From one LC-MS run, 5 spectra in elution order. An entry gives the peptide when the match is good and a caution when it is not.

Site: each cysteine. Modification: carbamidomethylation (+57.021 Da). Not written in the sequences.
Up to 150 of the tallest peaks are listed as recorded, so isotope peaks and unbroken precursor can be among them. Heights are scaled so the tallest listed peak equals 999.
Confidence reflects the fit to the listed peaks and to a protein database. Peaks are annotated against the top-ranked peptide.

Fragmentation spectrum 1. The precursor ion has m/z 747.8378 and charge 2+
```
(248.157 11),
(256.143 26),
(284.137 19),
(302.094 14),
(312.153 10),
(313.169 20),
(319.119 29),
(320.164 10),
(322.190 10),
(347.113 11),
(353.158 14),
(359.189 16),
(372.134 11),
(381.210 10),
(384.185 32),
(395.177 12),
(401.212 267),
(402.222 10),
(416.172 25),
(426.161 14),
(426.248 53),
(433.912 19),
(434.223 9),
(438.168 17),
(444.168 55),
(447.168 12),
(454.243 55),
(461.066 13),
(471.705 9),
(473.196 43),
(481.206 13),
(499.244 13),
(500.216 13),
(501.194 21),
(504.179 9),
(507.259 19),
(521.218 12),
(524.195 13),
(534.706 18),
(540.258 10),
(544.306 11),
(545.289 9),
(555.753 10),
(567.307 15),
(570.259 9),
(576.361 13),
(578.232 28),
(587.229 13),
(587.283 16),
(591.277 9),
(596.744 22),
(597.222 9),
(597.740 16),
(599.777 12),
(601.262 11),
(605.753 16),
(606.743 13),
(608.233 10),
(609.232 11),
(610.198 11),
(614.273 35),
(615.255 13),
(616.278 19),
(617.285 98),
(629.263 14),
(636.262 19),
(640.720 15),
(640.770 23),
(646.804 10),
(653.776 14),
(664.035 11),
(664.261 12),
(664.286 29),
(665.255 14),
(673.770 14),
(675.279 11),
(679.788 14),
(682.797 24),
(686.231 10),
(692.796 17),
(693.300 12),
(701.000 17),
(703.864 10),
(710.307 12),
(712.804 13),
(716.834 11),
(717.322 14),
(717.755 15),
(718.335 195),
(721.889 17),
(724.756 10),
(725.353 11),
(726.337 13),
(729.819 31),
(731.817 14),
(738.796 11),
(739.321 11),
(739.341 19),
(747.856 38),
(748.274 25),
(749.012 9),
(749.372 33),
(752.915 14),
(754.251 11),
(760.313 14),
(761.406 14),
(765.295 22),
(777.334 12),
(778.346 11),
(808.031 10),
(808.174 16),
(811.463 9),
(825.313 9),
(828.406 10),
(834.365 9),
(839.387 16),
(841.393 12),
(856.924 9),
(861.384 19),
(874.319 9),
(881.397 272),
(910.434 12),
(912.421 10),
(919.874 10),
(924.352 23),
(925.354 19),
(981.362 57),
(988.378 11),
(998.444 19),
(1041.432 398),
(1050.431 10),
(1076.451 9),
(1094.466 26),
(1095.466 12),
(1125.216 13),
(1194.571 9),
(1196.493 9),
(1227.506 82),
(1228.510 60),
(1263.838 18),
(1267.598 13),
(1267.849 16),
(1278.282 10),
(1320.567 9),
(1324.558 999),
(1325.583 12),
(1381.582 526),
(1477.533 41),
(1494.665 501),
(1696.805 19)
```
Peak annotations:
  1324.558 y10+
  1381.582 y11+
  1494.665 prec+
  1041.432 y8+
  881.397 y7+
  401.212 y3+
  718.335 y6+
  617.285 y5+
  1227.506 y9+
  1228.510 y9+ M+1
  454.243 b4+
  444.168 internal-PWC
  426.248 a4+
  614.273 b5+
  384.185 y3-NH3+
  319.119 internal-WC-CO
  256.143 internal-PW-CO
  1094.466 b9+
  284.137 internal-PW
  653.776 y10-H2O++
  777.334 b6+
  1095.466 b9+ M+1
  521.218 y8++
  347.113 internal-WC
  739.321 prec-NH3++
  1076.451 b9-H2O+
Top hit: IGPWCYTTDPER
Confidence: 0.99
Calculated monoisotopic mass: 1493.6609 Da
Mass error: +0.1 ppm
Bond coverage: 8 of 11
Order not shown by the fragments: T8-D9, P10-R12

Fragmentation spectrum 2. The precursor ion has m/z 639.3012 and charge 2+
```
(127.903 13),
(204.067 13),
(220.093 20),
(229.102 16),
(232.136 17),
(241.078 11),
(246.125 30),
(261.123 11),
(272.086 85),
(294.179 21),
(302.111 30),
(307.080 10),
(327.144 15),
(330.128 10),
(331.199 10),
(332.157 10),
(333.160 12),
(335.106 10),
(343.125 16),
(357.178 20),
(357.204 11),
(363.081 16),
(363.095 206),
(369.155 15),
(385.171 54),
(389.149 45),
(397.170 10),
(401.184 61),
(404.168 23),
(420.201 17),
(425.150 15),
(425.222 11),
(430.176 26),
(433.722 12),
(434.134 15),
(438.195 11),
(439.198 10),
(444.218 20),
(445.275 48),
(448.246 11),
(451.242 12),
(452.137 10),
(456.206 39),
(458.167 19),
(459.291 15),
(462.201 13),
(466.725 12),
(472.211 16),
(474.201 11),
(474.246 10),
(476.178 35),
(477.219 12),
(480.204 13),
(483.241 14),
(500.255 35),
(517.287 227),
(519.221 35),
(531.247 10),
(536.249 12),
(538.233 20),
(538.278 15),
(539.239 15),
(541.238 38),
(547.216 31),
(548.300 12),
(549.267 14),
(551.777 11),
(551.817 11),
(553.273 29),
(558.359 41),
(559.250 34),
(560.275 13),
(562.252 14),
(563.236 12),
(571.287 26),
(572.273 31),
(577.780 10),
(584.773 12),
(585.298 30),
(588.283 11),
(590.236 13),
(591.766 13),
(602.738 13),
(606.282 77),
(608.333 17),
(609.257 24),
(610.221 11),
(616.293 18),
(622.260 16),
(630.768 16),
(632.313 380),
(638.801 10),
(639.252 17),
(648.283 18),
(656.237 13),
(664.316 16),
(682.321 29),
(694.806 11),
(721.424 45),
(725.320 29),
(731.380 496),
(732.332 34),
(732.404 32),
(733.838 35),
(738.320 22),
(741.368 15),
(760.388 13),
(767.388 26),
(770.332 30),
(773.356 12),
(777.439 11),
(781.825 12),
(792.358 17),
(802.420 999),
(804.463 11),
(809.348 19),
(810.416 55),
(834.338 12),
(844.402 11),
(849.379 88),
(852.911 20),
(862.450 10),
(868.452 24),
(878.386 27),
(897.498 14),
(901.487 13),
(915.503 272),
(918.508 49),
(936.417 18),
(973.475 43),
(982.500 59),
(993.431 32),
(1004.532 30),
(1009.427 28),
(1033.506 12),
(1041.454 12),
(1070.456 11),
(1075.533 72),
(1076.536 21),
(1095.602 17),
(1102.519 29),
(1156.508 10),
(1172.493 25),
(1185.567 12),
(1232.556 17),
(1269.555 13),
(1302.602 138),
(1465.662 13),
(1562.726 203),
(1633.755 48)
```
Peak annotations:
  802.420 y7+
  731.380 y6+
  632.313 y5+
  915.503 y8+
  517.287 y4+
  363.095 b3+
  1075.533 y9+
  401.184 internal-VDW
  389.149 internal-DCI
  476.178 b4+
  519.221 a5+
  500.255 y4-NH3+
  547.216 b5+
  302.111 internal-DW
  1076.536 y9+ M+1
  458.167 b4-H2O+
  897.498 y8-H2O+
Top hit: SDCIAVDWVGR
Confidence: 0.99
Calculated monoisotopic mass: 1276.5870 Da
Mass error: +0.6 ppm
Bond coverage: 6 of 10
Order not shown by the fragments: S1-D2, W8-R11

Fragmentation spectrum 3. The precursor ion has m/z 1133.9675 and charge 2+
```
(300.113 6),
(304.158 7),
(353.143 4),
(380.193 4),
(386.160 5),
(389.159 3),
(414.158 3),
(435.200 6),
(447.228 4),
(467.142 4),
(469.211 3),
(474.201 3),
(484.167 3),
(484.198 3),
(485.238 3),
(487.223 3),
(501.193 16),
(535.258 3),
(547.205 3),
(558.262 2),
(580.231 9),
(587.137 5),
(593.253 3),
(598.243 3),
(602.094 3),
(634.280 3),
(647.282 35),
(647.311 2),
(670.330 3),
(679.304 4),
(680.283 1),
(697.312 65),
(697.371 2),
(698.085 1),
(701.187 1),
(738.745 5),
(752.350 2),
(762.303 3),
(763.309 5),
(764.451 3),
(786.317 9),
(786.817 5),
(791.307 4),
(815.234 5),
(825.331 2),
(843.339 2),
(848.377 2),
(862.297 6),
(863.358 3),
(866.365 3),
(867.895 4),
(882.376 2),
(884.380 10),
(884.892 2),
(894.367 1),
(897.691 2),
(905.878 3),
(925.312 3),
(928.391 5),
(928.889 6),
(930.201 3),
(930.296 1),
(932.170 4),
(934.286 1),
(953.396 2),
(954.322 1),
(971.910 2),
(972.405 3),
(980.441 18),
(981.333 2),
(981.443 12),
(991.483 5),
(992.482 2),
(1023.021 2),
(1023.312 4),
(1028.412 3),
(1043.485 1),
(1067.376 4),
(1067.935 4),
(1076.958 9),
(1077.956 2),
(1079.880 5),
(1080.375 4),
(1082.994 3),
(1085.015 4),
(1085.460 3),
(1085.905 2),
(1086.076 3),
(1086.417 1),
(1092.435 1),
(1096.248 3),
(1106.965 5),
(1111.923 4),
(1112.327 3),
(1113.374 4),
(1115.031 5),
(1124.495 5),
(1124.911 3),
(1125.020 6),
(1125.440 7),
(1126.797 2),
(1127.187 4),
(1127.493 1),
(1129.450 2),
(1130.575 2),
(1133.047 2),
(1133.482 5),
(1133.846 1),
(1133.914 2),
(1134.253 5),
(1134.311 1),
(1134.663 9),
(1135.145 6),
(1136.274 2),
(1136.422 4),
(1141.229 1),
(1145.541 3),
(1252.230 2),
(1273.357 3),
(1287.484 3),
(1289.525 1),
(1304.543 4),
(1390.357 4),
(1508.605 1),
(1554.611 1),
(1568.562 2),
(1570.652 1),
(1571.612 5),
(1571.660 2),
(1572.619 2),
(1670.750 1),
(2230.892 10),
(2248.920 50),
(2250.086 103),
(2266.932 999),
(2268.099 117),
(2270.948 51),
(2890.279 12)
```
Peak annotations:
  2266.932 prec+
  697.312 b7+
  647.282 y5+
  980.441 b9+
  501.193 b5+
  981.443 b9+ M+1
  580.231 b6-H2O+
  1076.958 y18++
  1125.440 prec-NH3++
  304.158 y2+
  435.200 y3+
  679.304 b7-H2O+
  1067.935 y18-H2O++
  414.158 b4+
  598.243 b6+
  1028.412 y17++
  762.303 y6+
  1287.484 y10+
  863.358 y7+
  484.167 b5-NH3+
  680.283 b7-NH3+
  1570.652 y12+
Top hit: NPDSSPVPWCYTTDPDMER
Confidence: 0.60

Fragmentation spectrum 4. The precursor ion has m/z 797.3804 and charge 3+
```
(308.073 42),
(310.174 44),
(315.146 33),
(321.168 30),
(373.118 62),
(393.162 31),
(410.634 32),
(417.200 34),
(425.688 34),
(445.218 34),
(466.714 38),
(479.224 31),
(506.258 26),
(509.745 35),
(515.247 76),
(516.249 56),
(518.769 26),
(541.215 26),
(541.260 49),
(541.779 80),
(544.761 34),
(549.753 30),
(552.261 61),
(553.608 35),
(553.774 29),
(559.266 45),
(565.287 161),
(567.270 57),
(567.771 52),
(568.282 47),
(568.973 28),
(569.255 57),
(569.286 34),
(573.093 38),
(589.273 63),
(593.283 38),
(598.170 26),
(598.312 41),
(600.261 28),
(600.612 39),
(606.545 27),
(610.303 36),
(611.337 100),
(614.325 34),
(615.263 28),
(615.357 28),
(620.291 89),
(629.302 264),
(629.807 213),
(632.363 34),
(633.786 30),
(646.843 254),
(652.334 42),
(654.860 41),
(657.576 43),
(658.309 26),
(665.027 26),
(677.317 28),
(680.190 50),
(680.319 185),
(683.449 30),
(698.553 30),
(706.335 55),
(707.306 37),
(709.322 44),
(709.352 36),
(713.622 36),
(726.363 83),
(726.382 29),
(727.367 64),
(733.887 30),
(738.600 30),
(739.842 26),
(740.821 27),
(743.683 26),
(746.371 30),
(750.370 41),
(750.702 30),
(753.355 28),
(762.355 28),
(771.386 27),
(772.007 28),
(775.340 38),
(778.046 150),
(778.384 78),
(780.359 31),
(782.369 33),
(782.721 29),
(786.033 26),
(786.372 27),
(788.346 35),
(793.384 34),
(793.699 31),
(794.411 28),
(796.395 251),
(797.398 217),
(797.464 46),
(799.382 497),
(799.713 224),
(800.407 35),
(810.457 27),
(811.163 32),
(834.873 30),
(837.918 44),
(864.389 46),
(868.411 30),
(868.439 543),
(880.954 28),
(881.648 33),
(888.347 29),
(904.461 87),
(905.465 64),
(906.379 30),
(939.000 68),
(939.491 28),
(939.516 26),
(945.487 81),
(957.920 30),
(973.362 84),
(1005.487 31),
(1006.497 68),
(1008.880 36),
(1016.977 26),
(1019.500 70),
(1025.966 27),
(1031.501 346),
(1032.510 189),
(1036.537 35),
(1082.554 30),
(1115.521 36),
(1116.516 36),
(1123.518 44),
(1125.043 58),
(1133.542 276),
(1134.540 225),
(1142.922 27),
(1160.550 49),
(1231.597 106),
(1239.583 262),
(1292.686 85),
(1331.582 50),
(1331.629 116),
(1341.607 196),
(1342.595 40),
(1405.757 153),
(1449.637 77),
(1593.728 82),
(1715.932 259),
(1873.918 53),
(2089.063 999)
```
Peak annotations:
  868.439 y8+
  1031.501 y9+
  1133.542 b10+
  629.302 y11++
  1239.583 y11-H2O+
  1134.540 b10+ M+1
  629.807 y11++ M+1
  1341.607 b12-H2O+
  1032.510 y9+ M+1
  680.319 b12++
  565.287 b5+
  611.337 y5+
  620.291 y11-H2O++
  904.461 b8+
  726.363 y6+
  1593.728 b14+
  1019.500 b9+
  727.367 y6+ M+1
  905.465 b8+ M+1
  567.270 b10++
  569.255 internal-PEIDN
  567.771 b10++ M+1
  1160.550 y10+
  310.174 y2+
  1115.521 b10-H2O+
  1116.516 b10-NH3+
  417.200 internal-DSTI
  315.146 b3+
  677.317 y12-H2O++
Top hit: GAWIHPEIDNPEYAADSTIYK
Confidence: 0.99
Calculated monoisotopic mass: 2389.1226 Da
Mass error: -1.4 ppm
Bond coverage: 12 of 20
Order not shown by the fragments: G1-W3, I4-H5, P6-I8, S17-I19, Y20-K21

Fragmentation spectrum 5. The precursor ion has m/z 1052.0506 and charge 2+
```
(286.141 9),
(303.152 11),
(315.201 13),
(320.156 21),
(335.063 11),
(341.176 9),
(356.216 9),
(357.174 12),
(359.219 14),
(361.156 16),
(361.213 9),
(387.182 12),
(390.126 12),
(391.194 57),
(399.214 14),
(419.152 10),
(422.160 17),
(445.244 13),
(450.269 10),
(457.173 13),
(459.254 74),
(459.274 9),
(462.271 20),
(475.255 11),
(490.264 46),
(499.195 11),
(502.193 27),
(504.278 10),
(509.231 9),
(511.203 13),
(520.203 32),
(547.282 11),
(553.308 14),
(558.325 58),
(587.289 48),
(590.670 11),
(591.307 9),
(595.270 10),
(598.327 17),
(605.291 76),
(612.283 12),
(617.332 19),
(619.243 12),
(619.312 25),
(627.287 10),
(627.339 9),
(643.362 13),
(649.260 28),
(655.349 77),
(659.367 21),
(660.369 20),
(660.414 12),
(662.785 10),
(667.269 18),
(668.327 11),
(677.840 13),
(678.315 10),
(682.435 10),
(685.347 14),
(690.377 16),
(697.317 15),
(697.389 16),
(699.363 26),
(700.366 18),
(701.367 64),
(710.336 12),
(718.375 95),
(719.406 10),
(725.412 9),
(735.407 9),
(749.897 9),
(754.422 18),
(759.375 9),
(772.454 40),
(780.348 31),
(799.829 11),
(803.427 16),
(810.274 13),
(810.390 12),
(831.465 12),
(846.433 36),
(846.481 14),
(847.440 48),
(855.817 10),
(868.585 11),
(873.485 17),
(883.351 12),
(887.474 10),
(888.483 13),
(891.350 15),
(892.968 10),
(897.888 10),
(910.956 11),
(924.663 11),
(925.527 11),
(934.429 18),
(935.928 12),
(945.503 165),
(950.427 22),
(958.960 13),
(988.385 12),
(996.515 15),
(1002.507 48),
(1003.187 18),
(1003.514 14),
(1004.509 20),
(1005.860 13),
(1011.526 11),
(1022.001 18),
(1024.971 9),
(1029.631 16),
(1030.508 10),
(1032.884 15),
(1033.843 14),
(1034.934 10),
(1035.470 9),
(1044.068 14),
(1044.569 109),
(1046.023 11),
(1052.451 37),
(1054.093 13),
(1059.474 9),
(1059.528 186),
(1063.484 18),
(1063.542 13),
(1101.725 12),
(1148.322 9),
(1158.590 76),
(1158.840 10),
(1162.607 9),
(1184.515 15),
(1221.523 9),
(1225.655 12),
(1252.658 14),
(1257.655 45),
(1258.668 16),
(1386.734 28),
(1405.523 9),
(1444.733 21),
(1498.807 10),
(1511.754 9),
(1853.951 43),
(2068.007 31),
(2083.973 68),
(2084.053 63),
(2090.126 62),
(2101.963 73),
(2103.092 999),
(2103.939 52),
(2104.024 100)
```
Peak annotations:
  2103.092 prec+
  1059.528 y10+
  945.503 b9+
  1044.569 b10+
  718.375 b7+
  605.291 b6+
  1158.590 y11+
  459.254 y4+
  558.325 y5+
  391.194 b4+
  1002.507 y9+
  490.264 b5+
  1257.655 y12+
  772.454 y7+
  846.433 b8+
  320.156 b3+
  1444.733 b14+
  659.367 y6+
  462.271 a5+
  690.377 a7+
  1258.668 y12+ M+1
  1003.514 y9+ M+1
  357.174 internal-DIQ
  1498.807 y14+
  887.474 y8+
  286.141 internal-AVD
Top hit: FTAAVDIQVVGDDLTVTNPK
Confidence: 0.99
Calculated monoisotopic mass: 2102.0895 Da
Mass error: -1.4 ppm
Bond coverage: 14 of 19
Order not shown by the fragments: F1-A3, T17-K20

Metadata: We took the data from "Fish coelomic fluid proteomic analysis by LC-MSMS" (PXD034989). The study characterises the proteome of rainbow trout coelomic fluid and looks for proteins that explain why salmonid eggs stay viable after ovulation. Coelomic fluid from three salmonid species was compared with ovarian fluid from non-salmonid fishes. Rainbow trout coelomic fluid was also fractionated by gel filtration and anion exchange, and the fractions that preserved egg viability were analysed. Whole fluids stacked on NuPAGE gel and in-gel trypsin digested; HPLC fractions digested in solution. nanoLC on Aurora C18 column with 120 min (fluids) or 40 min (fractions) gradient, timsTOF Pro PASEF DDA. Peptides were generated by digestion with trypsin. Instrument used: timsTOF Pro.